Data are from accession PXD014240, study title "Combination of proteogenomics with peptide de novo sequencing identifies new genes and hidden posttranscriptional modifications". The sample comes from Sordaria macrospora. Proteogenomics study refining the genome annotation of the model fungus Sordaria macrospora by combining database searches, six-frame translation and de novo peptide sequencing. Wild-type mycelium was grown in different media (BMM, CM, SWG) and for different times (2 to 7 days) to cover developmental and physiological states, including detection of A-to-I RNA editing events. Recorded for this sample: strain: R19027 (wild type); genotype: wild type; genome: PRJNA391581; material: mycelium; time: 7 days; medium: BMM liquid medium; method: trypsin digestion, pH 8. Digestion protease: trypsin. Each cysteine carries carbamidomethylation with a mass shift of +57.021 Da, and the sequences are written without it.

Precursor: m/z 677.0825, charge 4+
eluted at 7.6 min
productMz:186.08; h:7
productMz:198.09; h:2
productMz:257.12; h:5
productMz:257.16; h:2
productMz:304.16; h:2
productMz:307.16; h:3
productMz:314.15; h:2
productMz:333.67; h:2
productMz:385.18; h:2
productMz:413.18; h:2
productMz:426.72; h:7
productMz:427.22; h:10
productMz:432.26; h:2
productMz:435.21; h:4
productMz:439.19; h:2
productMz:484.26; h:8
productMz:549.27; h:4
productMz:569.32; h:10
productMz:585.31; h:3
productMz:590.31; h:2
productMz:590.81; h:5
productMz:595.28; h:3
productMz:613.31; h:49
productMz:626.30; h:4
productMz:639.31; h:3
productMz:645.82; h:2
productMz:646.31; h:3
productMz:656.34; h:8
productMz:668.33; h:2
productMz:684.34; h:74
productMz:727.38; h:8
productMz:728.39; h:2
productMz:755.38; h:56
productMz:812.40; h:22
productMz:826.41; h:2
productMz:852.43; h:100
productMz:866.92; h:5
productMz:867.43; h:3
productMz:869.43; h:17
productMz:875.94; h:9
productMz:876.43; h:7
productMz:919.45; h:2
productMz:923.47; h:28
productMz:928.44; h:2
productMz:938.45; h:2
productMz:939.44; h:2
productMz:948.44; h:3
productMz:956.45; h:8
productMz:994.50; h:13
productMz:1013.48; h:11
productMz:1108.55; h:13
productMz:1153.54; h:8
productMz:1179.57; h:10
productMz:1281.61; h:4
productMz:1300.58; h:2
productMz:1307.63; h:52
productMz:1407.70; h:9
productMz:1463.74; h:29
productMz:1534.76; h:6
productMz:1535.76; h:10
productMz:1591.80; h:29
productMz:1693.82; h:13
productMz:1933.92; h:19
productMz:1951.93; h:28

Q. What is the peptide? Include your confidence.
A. RVGGGGEAAGGSGTGAGVGAANAAPGEHKER
Posterior probability: 99%

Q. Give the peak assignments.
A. y2 (304.16), y3 (432.26), y4 (569.32), y7 (852.43), y7++ (426.72), y8 (923.47), y9 (994.50), y10 (1108.55), y11 (1179.57), y11++ (590.31), y13 (1307.63), y15 (1463.74), y16 (1534.76), y17 (1591.80), b6 (484.26), b7 (613.31), b7++ (307.16), b8 (684.34), b9 (755.38), b10 (812.40), b11 (869.43), b11++ (435.21), b12 (956.45), b13 (1013.48), y13-NH3++ (645.82), y19-NH3++ (866.92), b7-H2O (595.28), b8-H2O++ (333.67), b12-H2O (938.45), b12-NH3 (939.44), b15-H2O (1153.54), b17-H2O (1281.61), b22-H2O (1693.82), b25-NH3 (1933.92), a7 (585.31), a8 (656.34), internal AAN (257.12), internal GAAN (314.15), y16 13C (1535.76)

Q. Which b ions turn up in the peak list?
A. b6, b7, b8, b9, b10, b11, b12 and b13.